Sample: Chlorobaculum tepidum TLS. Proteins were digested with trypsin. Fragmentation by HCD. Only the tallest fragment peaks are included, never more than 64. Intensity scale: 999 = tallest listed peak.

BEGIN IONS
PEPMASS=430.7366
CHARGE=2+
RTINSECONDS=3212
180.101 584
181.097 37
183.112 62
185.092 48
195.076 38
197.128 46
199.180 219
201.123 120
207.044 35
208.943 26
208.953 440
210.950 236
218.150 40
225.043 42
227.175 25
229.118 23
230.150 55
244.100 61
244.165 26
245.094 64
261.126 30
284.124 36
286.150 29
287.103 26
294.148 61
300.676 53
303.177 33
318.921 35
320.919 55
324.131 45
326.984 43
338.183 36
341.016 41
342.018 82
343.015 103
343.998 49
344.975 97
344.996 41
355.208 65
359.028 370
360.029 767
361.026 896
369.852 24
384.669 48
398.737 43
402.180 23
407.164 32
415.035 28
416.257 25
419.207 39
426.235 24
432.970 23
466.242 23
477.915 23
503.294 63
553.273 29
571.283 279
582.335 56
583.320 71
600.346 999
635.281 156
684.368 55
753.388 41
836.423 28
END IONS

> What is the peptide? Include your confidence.
1) LM(+15.99)PSLQR [99%]

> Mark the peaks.
303.18 (y2) | 416.26 (y3) | 503.29 (y4) | 600.35 (y5) | 300.68 (y5²⁺) | 261.13 (b2) | 286.15 (y2-NH3) | 582.34 (y5-H2O) | 583.32 (y5-NH3) | 197.13 (b2-CH4SO) | 398.74 (prec-CH4SO²⁺)

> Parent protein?
tRNA(Ile)-lysidine synthase (tilS, Q8KC15), residues 217 to 223.